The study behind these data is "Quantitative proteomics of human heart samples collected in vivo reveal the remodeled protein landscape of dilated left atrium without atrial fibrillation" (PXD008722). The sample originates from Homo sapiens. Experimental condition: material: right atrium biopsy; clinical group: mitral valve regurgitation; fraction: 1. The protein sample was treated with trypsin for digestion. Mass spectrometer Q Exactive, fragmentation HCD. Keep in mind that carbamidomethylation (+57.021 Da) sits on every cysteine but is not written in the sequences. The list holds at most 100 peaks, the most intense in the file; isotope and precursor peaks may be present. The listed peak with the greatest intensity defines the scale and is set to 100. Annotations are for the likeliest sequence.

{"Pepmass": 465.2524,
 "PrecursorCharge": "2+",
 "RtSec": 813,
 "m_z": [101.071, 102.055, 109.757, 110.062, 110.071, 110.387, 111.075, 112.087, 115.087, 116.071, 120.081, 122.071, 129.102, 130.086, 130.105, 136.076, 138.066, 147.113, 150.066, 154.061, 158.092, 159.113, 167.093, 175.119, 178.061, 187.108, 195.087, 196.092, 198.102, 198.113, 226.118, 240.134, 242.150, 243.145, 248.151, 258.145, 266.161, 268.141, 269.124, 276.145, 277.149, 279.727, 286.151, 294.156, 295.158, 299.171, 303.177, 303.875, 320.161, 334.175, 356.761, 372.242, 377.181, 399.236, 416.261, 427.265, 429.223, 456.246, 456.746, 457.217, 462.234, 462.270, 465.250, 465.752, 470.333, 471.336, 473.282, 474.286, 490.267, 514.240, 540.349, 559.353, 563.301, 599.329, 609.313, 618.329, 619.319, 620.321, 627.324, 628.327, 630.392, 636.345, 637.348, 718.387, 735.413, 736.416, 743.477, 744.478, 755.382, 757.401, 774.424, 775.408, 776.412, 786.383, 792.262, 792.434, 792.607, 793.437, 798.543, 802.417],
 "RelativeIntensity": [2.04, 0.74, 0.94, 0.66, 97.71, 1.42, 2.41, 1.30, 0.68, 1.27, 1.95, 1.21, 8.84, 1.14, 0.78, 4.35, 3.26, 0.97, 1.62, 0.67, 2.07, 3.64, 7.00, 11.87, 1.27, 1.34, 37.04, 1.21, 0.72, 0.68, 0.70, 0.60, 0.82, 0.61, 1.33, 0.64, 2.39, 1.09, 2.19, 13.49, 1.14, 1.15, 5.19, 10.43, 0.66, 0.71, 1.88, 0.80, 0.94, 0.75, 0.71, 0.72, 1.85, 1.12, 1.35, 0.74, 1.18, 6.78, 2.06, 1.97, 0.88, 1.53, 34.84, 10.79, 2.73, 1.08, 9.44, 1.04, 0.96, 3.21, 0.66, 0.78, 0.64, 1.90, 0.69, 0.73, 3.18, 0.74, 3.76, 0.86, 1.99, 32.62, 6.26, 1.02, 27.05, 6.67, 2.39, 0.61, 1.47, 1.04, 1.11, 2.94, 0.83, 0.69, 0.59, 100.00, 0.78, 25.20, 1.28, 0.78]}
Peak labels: 175.12 -> y1 +R; 303.18 -> y2 +Q; 416.26 -> y3 +L; 473.28 -> y4 +G; 636.35 -> y5 +Y; 735.41 -> y6 +V; 792.43 -> y7 +G; 195.09 -> b2 +HG; 294.16 -> b3 +V; 457.22 -> b4 +Y; 514.24 -> b5 +G; 627.32 -> b6 +L; 755.38 -> b7 +Q; 158.09 -> y1-17; 286.15 -> y2-17; 399.24 -> y3-17; 619.32 -> y5-17; 718.39 -> y6-17; 775.41 -> y7-17; 276.15 -> b3-18; 609.31 -> b6-18; 167.09 -> a2; 266.16 -> a3; 429.22 -> a4; 599.33 -> a6; 456.25 -> precursor-18^2+; 465.25 -> precursor^2+; 242.15 -> int. LQ; 299.17 -> int. GLQ; 320.16 -> int. GVY; 334.18 -> int. YGL; 377.18 -> int. GVYG; 462.23 -> int. YGLQ; 101.07 -> immonium Q; 110.07 -> immonium H; 112.09 -> immonium R-17; 136.08 -> immonium Y; 111.08 -> immonium H M+1; 196.09 -> b2 M+1; 277.15 -> b3-18 M+1; 295.16 -> b3 M+1; 456.75 -> precursor-18^2+ M+1; 465.75 -> precursor^2+ M+1; 474.29 -> y4 M+1; 620.32 -> y5-17 M+1; 628.33 -> b6 M+1; 637.35 -> y5 M+1; 736.42 -> y6 M+1; 776.41 -> y7-17 M+1; 793.44 -> y7 M+1
Top hit: HGVYGLQR
Match probability: 0.99
Alternative assignments: none in contention
Modifications: none | Precursor mass error: +2.5 ppm | Matched intensity: 88% | Bond coverage: 7 of 7 | Measured neutral mass: 928.490 Da